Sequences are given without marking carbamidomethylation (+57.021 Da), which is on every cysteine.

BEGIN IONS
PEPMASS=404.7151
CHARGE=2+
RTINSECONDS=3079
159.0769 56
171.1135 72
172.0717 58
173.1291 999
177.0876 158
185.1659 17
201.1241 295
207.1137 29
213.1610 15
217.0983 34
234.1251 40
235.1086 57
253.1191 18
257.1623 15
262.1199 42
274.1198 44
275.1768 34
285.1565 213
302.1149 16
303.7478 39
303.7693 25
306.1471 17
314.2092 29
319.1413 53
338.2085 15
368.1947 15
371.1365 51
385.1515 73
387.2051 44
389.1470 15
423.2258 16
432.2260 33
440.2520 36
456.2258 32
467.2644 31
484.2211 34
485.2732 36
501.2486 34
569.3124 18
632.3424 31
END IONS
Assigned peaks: [(159.0769, "y2-H2O"), (171.1135, "internal LG"), (172.0717, "internal GN"), (173.1291, "a2"), (177.0876, "y2"), (185.1659, "internal VL-CO"), (201.1241, "b2"), (207.1137, "internal FS-CO"), (213.1610, "internal VL"), (217.0983, "internal FS-H2O"), (234.1251, "internal NF-CO"), (235.1086, "internal FS"), (262.1199, "internal NF"), (285.1565, "internal LGN"), (306.1471, "y3-H2O"), (314.2092, "b3"), (319.1413, "internal GNF"), (432.2260, "internal LGNF"), (467.2644, "b5-H2O"), (485.2732, "b5"), (632.3424, "b6")]
Sequence: TVLGNFSA
Match probability: 90%
PTMs: none; Elemental formula: C36H57N9O12; Theoretical neutral mass: 807.4127 Da; Bond coverage: 4 of 7; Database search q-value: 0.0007; Protein: Albumin (ALB, P35747); Organism: Equus caballus; Measured neutral mass: 807.416 Da; Specificity: one end was not made by the enzyme; Order not fixed by the main ion series: T1-V2, G4-N5, S7-A8

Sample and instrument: Sample origin: Equus caballus. The sample: material: dental pulp of cheek tooth; extract: guanidine hydrochloride extract. The digesting enzyme was trypsin. Spectra were acquired on Q Exactive HF.